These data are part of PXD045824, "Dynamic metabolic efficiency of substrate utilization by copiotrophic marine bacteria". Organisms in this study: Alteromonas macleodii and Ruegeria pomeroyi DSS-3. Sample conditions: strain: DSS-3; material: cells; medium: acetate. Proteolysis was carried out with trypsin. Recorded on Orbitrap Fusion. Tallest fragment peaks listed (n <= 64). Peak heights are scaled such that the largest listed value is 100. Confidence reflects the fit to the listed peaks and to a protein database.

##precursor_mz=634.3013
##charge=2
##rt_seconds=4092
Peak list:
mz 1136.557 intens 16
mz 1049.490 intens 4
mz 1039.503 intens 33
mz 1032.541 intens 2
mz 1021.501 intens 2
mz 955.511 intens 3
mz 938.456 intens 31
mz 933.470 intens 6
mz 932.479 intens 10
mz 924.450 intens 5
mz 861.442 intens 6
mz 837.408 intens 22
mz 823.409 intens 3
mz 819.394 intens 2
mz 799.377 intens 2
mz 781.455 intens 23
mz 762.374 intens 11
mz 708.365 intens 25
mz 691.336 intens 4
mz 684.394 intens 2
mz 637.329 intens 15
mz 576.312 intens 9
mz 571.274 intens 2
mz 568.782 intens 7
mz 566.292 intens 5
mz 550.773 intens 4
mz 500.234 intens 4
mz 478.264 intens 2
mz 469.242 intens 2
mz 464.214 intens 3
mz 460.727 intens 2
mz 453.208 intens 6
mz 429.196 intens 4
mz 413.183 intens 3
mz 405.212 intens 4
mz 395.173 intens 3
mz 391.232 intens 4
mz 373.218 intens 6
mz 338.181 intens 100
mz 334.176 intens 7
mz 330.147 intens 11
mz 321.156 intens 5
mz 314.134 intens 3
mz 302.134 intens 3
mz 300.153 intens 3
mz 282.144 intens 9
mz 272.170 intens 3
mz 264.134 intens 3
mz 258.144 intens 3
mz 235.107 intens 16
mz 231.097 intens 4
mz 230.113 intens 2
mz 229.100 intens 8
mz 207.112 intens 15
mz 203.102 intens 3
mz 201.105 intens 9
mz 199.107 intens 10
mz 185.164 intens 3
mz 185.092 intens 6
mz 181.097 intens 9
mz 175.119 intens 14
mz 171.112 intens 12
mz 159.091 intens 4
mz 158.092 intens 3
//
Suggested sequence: MPTTEAAIDYR, almost certain, 99%
Theoretical neutral mass: 1266.5914 Da; Mass error: -2.7 ppm; Protein match: Cytochrome c-type biogenesis protein CcmF (ccmF, Q5LS88); Protein's organism: Ruegeria pomeroyi; Measured neutral mass: 1266.588 Da; Order taken from the database: none
Identified fragments: 175.119 [y1], 338.181 [y2], 453.208 [y3], 566.292 [y4], 637.329 [y5], 708.365 [y6], 837.408 [y7], 938.456 [y8], 1039.503 [y9], 1136.557 [y10], 568.782 [y10++], 229.100 [b2], 330.147 [b3], 158.092 [y1-NH3], 321.156 [y2-NH3], 691.336 [y6-NH3], 819.394 [y7-H2O], 460.727 [y8-H2O++], 1021.501 [y9-H2O], 413.183 [b4-H2O], 201.105 [a2], 171.112 [internal PT-CO], 181.097 [internal PT-H2O], 185.092 [internal TT-H2O], 199.107 [internal PT], 203.102 [internal TT], 231.097 [internal TE], 282.144 [internal PTT-H2O], 300.153 [internal PTT], 302.134 [internal TEA], 429.196 [internal PTTE], 500.234 [internal PTTEA], 571.274 [internal PTTEAA]